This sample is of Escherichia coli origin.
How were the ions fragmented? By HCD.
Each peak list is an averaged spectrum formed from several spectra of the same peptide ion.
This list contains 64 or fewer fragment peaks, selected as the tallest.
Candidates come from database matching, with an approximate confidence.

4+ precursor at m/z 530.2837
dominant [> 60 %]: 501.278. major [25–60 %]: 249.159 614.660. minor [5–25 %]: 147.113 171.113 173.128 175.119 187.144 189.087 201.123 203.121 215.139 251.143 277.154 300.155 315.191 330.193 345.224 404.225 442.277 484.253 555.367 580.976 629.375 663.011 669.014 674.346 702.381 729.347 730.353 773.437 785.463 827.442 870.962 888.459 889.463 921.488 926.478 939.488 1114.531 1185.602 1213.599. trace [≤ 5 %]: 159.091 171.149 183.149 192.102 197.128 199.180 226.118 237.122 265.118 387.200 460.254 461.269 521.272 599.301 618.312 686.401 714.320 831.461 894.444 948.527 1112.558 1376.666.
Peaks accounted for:
imm W	159.091
y1	175.119
TS internal	189.087
PGA internal	226.118
YT-CO internal	237.122
a2	249.159
y5(2+)	251.143
YT internal	265.118
b2	277.154
y6(2+)	315.191
y4-NH3	387.200
y4	404.225
y5-NH3	484.253
y5	501.278
y15(3+)	580.976
y16(3+)	614.660
y6	629.375
y17(3+)	669.014
y8	785.463
y14(2+)	827.442
y15(2+)	870.962
b7	894.444
y16(2+)	921.488
y9	948.527
Best candidate: LYTSSWRYLYGVKPGATR [secure]
Mods: none
Chemical formula: C99H148N26O26
Theoretical neutral mass: 2117.1058 Da
Bond coverage: 11 of 17
From protein: RNA chaperone ProQ (proQ, P45577)
Protein positions: 63-80
Taxon: Escherichia coli